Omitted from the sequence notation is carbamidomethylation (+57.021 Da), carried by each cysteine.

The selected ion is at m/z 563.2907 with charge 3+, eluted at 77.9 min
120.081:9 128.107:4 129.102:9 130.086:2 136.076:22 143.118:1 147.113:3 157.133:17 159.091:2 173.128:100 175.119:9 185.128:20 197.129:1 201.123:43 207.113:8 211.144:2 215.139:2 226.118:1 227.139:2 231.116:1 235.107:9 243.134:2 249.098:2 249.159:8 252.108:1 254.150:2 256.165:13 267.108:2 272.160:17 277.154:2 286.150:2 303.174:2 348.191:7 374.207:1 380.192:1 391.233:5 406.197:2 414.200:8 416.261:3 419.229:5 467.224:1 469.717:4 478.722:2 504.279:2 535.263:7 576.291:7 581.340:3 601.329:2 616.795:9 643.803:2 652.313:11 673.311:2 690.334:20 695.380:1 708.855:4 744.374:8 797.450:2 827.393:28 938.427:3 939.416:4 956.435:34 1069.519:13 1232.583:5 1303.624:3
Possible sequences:
1. SLALAYIEHNCLQR | secure
Modified residues: only the fixed ones; Molecular formula: C73H118N22O22S; Theoretical neutral mass: 1686.8512 Da; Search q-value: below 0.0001; Precursor neutral mass: 1686.850 Da
Peaks accounted for:
120.081 9 unknown
128.107 4 unknown
129.102 9 unknown
130.086 2 unknown
136.076 22 Y immonium
143.118 1 unknown
147.113 3 unknown
157.133 17 int. LA-CO
159.091 2 unknown
173.128 100 a2
175.119 9 y1
185.128 20 int. LA
197.129 1 unknown
201.123 43 b2
207.113 8 int. AY-CO
211.144 2 unknown
215.139 2 int. IE-CO
226.118 1 unknown
227.139 2 unknown
231.116 1 unknown
235.107 9 int. AY
243.134 2 int. IE
249.098 2 int. EH-H2O
249.159 8 int. YI-CO
252.108 1 int. HN
254.150 2 b3-H2O
256.165 13 int. ALA
267.108 2 int. EH
272.160 17 b3
277.154 2 int. YI
286.150 2 y2-NH3
303.174 2 y2
348.191 7 int. LAY
374.207 1 unknown
380.192 1 int. IEH
391.233 5 unknown
406.197 2 int. YIE
414.200 8 y6++
416.261 3 y3
419.229 5 int. ALAY
467.224 1 unknown
469.717 4 y7-H2O++
478.722 2 y7++
504.279 2 unknown
535.263 7 y8++
576.291 7 y4
581.340 3 unknown
601.329 2 b6-H2O
616.795 9 y9++
643.803 2 y10-NH3++
652.313 11 y10++
673.311 2 y5-NH3
690.334 20 y5
695.380 1 unknown
708.855 4 y11++
744.374 8 y12++
797.450 2 unknown
827.393 28 y6
938.427 3 y7-H2O
939.416 4 y7-NH3
956.435 34 y7
1069.519 13 y8
1232.583 5 y9
1303.624 3 y10

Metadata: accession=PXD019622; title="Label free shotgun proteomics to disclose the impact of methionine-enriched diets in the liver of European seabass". The sample is from Dicentrarchus labrax. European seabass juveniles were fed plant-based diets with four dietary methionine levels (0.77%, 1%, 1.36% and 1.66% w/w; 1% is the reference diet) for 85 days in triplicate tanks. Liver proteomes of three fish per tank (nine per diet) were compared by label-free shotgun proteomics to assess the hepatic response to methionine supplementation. Sample conditions: material: liver; time: 85 days of feeding. The digest was prepared with trypsin. Instrument of acquisition: Q Exactive.